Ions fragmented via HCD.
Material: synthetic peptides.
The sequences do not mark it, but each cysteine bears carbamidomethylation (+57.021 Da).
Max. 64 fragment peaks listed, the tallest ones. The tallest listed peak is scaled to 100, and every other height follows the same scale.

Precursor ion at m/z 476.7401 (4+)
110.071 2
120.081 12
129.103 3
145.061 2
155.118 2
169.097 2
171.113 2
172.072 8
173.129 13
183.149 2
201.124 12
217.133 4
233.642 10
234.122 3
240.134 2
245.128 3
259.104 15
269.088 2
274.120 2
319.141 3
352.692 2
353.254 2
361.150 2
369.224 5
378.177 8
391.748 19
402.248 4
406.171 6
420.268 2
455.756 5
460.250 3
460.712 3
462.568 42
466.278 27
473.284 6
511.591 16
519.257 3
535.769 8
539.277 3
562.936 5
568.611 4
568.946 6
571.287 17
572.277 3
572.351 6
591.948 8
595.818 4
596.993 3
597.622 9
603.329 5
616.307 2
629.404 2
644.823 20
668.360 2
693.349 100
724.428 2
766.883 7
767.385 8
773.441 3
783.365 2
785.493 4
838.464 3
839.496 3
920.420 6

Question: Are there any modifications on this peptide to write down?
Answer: Nope.

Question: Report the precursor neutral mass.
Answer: 1902.931 Da, where the mass equals 4 times (m/z − 1.00728).

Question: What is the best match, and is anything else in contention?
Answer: LSGNFPFACHGLHPPPR, probability 0.99

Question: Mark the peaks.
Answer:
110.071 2 Imm-H
120.081 12 Imm-F
129.103 3 unknown
145.061 2 int(SG)
155.118 2 unknown
169.097 2 unknown
171.113 2 int(GL)
172.072 8 int(GN)
173.129 13 a2
183.149 2 unknown
201.124 12 b2
217.133 4 int(FP-CO)
233.642 10 y4++
234.122 3 unknown
240.134 2 b3-H2O
245.128 3 int(FP)
259.104 15 int(SGN)
269.088 2 unknown
274.120 2 unknown
319.141 3 int(GNF)
352.692 2 unknown
353.254 2 unknown
361.150 2 unknown
369.224 5 y3
378.177 8 unknown
391.748 19 unknown
402.248 4 unknown
406.171 6 int(SGNF)
420.268 2 unknown
455.756 5 y8++
460.250 3 unknown
460.712 3 unknown
462.568 42 y12+++
466.278 27 y4
473.284 6 unknown
511.591 16 y13+++
519.257 3 b5
535.769 8 y9++
539.277 3 unknown
562.936 5 unknown
568.611 4 y15+++
568.946 6 y15+++ isotope
571.287 17 y10++
572.277 3 unknown
572.351 6 unknown
591.948 8 unknown
595.818 4 unknown
596.993 3 unknown
597.622 9 y16+++
603.329 5 unknown
616.307 2 b6
629.404 2 unknown
644.823 20 y11++
668.360 2 unknown
693.349 100 y12++
724.428 2 unknown
766.883 7 y13++
767.385 8 y13++ isotope
773.441 3 y7
783.365 2 unknown
785.493 4 unknown
838.464 3 unknown
839.496 3 unknown
920.420 6 unknown

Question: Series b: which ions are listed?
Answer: b2, b5 and b6.

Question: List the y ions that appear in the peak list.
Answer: y3, y4, y7, y8, y9, y10, y11, y12, y13, y15 and y16.